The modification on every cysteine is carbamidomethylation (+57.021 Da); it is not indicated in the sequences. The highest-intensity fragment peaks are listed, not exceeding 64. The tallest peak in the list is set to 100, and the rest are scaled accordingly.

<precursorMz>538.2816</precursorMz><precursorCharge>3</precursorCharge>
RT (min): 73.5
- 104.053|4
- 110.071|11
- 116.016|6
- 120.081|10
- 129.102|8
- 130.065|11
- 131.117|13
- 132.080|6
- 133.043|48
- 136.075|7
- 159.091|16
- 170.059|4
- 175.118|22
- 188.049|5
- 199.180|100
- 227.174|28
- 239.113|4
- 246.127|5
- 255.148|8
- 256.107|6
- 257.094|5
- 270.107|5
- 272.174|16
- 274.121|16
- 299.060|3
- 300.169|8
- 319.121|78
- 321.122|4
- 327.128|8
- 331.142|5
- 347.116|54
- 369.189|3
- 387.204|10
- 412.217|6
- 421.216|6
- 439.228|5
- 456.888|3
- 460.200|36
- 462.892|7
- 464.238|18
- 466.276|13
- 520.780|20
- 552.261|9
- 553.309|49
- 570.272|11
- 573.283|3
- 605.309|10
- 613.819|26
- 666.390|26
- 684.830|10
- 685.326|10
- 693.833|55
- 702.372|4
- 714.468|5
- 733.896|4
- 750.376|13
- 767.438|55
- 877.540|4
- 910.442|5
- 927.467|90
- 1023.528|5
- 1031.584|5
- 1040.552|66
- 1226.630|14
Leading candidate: LLCWLCTLSYKR [99%]
Molecular formula: C73H117N19O18S2 | Mass error: -2.2 ppm | Intensity explained: 83% | Bond coverage: 10 of 11 | Precursor neutral mass: 1611.823 Da | Residues whose order the peaks leave open: Y10-K11
Assignments:
133.043	Imm-C(cam)
136.075	Imm-Y
159.091	Imm-W
175.118	y1
199.180	a2
227.174	b2
246.127	int. LC-CO
272.174	int. WL-CO
274.121	int. LC
300.169	int. WL
319.121	int. CW-CO
347.116	int. CW
387.204	b3
460.200	int. LCW
462.892	y10+++
464.238	y7++
466.276	y3
520.780	y8++
553.309	y4
573.283	b4
605.309	y9-NH3++
613.819	y9++
666.390	y5
684.830	y10-H2O++
685.326	y10-NH3++
693.833	y10++
750.376	y11++
767.438	y6
910.442	y7-NH3
927.467	y7
1023.528	y8-NH3
1040.552	y8
1226.630	y9

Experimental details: The sample is from Homo sapiens. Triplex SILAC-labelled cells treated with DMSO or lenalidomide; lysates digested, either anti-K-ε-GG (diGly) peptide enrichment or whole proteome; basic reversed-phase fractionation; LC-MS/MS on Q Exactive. Experimental condition: extract: whole proteome; method: triplex SILAC (light/medium/heavy), basic reversed-phase fractionation, Q Exactive; silac mix: light lenalidomide 1 uM, medium lenalidomide 10 uM, heavy DMSO; fraction: 16. The digestion used trypsin. Dissociation method: HCD.